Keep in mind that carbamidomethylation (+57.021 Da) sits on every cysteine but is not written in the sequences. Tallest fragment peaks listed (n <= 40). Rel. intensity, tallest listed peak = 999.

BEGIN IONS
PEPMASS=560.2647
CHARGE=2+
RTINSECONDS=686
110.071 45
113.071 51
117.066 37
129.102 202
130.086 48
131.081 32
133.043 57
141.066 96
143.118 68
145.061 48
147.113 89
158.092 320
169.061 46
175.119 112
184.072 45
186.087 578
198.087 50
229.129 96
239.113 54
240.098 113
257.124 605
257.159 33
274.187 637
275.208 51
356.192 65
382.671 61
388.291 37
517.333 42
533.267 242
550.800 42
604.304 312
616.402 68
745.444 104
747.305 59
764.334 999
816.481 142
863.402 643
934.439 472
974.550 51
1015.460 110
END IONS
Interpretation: NAAVCAGSDVR
Estimated probability: 99%
Alternatives: none found
Calculated monoisotopic mass: 1118.5139 Da; Precursor error: +0.9 ppm; Intensity explained: 79%; Bond coverage: 7 of 10; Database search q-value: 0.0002; From protein: Striated muscle preferentially expressed protein kinase (SPEG, Q15772); Organism: Homo sapiens; Order taken from the database: N1-A2, G7-D9
Labelled peaks: imm(C(cam)) 133.04, a2 158.09, b2-NH3 169.06, y1 175.12, b2 186.09, a3 229.13, b3-H2O 239.11, b3-NH3 240.10, b3 257.12, y2-NH3 257.16, y2 274.19, b4 356.19, y7++ 382.67, y5 533.27, y6 604.30, y7-NH3 747.31, y7 764.33, y8 863.40, y9 934.44
Further peaks fit a co-eluting peptide: GSGTAEVELKK, 2+, precursor 559.81. Ions: b2 145.06, y1 147.11, y2 275.21, y3 388.29, y4 517.33, y5 616.40, y6 745.44, y7 816.48, y9 974.55

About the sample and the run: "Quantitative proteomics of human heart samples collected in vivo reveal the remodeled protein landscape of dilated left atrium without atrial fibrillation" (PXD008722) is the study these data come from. The sample was sourced from Homo sapiens. Conditions of this sample: material: right atrium biopsy; clinical group: mitral valve regurgitation; fraction: 9. Protein cleavage by trypsin. Peptides were fragmented with HCD and the spectra were recorded on Q Exactive.